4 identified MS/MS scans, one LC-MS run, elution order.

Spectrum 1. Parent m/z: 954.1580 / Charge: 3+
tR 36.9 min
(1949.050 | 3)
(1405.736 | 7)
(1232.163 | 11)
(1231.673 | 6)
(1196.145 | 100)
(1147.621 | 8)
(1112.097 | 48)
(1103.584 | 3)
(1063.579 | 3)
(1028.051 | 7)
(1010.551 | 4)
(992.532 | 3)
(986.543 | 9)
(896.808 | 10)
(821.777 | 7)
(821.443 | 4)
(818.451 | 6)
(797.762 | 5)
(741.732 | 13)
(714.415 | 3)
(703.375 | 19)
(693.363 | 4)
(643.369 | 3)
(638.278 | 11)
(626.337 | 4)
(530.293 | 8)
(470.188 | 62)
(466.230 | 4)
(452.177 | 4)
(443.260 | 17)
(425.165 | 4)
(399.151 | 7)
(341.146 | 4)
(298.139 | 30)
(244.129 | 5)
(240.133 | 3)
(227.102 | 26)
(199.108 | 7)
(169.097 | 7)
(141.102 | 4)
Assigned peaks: 443.260 [y5], 530.293 [y6 +S], 714.415 [y8 +AL], 626.337 [y15++], 1405.736 [y17 +PG], 703.375 [y17++], 992.532 [y22++], 1028.051 [y23++ +A], 1063.579 [y24++ +A], 1112.097 [y25++ +P], 1147.621 [y26++ +A], 1196.145 [y27++ +P], 896.808 [y30+++ +PEA], 399.151 [b4], 470.188 [b5 +A], 638.278 [b7 +PA], 1103.584 [y25-NH3++], 452.177 [b5-H2O], 141.102 [AP-CO internal], 169.097 [AP internal], 199.108 [PE-CO internal], 227.102 [PE internal], 240.133 [APA internal], 298.139 [PEA internal], 466.230 [PEAPA internal]
Candidate: GDPEAPAPAAERPPVPGPGSGPAAALSPAAGK
How sure: 90%
Also possible: none
Modified residues: none; Calculated mass: 2859.4515 Da

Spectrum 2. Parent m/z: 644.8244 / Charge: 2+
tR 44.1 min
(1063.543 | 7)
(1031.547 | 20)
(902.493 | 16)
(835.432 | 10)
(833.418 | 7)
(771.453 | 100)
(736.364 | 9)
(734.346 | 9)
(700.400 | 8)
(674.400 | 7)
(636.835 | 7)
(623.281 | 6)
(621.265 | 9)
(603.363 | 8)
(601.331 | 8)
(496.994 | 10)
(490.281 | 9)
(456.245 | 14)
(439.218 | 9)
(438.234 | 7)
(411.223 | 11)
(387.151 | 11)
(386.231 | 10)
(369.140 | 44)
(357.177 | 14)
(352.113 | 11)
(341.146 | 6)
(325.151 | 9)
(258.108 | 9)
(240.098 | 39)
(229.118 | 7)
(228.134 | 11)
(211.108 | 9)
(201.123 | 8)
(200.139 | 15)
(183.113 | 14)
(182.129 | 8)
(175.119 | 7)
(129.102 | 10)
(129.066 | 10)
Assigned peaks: 175.119 [y1 +R], 490.281 [y4 +MAL], 603.363 [y5 +L], 674.400 [y6 +A], 771.453 [y7 +P], 386.231 [y7++], 902.493 [y8 +M], 1031.547 [y9 +E], 258.108 [b2 +EQ], 387.151 [b3 +E], 240.098 [b2-H2O], 369.140 [b3-H2O]
Candidate: EQEMPALMALR
How sure: 99%
Also possible: none
Modified residues: none; Calculated mass: 1287.6315 Da

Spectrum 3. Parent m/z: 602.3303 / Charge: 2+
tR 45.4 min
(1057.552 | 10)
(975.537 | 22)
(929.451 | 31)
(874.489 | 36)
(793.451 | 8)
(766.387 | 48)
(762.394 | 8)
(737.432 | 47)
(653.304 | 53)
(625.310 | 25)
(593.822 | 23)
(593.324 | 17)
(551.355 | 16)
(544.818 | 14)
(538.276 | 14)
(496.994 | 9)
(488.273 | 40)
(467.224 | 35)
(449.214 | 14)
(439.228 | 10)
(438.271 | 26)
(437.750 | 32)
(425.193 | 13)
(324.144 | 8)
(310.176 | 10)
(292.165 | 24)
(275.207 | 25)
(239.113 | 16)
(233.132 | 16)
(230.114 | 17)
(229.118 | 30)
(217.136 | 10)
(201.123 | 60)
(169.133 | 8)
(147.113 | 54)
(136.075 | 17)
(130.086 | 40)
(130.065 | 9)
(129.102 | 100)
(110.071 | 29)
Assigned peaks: 147.113 [y1 +K], 275.207 [y2 +K], 438.271 [y3 +Y], 551.355 [y4 +I], 737.432 [y5 +W], 874.489 [y6 +H], 437.750 [y6++], 975.537 [y7 +T], 488.273 [y7++], 544.818 [y8++ +L], 229.118 [b2 +DL], 467.224 [b4 +TH], 653.304 [b5 +W], 766.387 [b6 +I], 929.451 [b7 +Y], 1057.552 [b8 +K], 129.102 [y1-H2O], 130.086 [y1-NH3], 449.214 [b4-H2O], 201.123 [a2], 439.228 [a4], 625.310 [a5], 593.324 [parent-H2O++], 239.113 [TH internal], 292.165 [YK internal], 324.144 [HW internal], 425.193 [THW internal], 538.276 [LTHW internal], 110.071 [imm H], 136.075 [imm Y], 593.822 [parent-H2O++ 13C]
Candidate: DLTHWIYKK
How sure: 99%
Also possible: none
Modified residues: none; Calculated mass: 1202.6448 Da

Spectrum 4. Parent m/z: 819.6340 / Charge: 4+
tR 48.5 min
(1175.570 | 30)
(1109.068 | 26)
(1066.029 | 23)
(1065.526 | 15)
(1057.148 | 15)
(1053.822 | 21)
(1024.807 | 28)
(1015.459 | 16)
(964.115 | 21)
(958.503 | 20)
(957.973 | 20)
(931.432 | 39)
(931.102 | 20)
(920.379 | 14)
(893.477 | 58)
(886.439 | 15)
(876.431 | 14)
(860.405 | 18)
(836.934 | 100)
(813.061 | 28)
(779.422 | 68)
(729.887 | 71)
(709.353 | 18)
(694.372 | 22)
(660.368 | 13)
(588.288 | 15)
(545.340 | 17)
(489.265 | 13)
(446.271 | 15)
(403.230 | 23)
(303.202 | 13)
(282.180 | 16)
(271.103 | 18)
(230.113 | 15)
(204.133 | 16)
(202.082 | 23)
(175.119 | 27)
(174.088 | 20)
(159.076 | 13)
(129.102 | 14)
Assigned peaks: 175.119 [y1 +R], 694.372 [y11++], 729.887 [y12++ +A], 779.422 [y13++ +V], 836.934 [y14++ +D], 893.477 [y15++ +I], 1109.068 [y19++]
Candidate: SC(cam)IVC(cam)NMGHSNTEIDVASLRTPELTWER
How sure: 90%
Also possible: none
Modified residues: carbamidomethylation on C2 and carbamidomethylation on C5; Calculated mass: 3274.5169 Da

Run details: The biological material was derived from Homo sapiens. Fragmented by HCD.